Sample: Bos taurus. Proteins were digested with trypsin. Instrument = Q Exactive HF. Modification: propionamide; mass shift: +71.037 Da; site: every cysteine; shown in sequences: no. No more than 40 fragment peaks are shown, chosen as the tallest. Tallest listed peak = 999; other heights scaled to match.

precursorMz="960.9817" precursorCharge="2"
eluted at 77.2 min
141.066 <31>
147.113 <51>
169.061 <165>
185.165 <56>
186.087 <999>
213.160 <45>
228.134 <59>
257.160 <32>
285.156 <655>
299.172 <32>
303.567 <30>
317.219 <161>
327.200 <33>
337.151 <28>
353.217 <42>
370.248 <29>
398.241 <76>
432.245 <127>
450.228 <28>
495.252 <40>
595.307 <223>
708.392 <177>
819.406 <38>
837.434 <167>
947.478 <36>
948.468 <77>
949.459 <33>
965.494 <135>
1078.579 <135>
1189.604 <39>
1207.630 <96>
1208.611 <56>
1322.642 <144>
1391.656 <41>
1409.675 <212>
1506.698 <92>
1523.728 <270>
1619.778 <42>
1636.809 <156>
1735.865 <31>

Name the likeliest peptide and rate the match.
GQVLNSDELQELYDGLK (99%)

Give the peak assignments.
147.113 (y1), 169.061 (b2-NH3), 185.165 (int. VL-CO), 186.087 (b2), 213.160 (int. VL), 228.134 (int. QV), 257.160 (a3), 285.156 (b3), 317.219 (y3), 327.200 (int. VLN), 370.248 (a4), 398.241 (b4), 432.245 (y4), 495.252 (b5-NH3), 595.307 (y5), 708.392 (y6), 837.434 (y7), 947.478 (y8-H2O), 948.468 (y8-NH3), 965.494 (y8), 1078.579 (y9), 1189.604 (y10-H2O), 1207.630 (y10), 1322.642 (y11), 1409.675 (y12), 1506.698 (y13-NH3), 1523.728 (y13), 1619.778 (y14-NH3), 1636.809 (y14), 1735.865 (y15)

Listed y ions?
y1, y3, y4, y5, y6, y7, y8, y9, y10, y11, y12, y13, y14 and y15.

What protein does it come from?
Pyridoxal kinase (PDXK, Q0II59), residues 54 to 70.

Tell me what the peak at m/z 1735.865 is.
Peak at m/z 1735.865, assigned y15: the last 15 residues (VLNSDELQELYDGLK), charge 1+.

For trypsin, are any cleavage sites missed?
No missed cleavages.